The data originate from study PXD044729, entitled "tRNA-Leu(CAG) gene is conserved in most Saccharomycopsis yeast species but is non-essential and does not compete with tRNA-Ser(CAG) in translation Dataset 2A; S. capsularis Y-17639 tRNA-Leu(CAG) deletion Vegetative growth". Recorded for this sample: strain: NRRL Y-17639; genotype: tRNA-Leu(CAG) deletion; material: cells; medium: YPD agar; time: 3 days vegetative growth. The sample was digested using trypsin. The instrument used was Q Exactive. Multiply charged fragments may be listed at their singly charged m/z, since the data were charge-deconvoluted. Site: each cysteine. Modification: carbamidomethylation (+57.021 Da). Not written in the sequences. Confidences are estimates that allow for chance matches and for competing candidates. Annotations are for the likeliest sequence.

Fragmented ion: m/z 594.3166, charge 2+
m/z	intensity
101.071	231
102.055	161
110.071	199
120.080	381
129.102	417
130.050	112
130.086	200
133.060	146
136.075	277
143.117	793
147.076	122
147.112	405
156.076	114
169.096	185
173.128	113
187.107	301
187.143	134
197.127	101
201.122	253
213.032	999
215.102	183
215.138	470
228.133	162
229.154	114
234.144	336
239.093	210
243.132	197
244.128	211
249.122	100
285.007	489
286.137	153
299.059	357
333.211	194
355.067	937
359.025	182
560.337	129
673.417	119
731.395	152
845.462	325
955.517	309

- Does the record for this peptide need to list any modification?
  No, nothing to report.

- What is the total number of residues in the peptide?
  11 residues in total.

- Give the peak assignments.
  147.112 -> y1+ | 234.144 -> y2+ | 333.211 -> y3+ | 560.337 -> y5+ | 673.417 -> y6+ | 845.462 -> y8+ | 215.102 -> b2+ | 129.102 -> y1-H2O+ | 130.086 -> y1-NH3+ | 955.517 -> y9-H2O+ | 187.107 -> a2+ | 286.137 -> internal-GDL | 101.071 -> imm(Q)

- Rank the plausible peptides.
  {"VDQGDLNIVSK": "firm"}

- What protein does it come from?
  Tyrosine-protein phosphatase CDC14 (DASC09_001750, A0AAV5QEG6, Saccharomycopsis crataegensis), residues 173 to 183.

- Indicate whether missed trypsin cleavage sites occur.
  None were missed.

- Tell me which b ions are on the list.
  b2.

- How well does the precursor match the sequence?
  The calculated m/z is 594.3170, so the error is -0.6 ppm.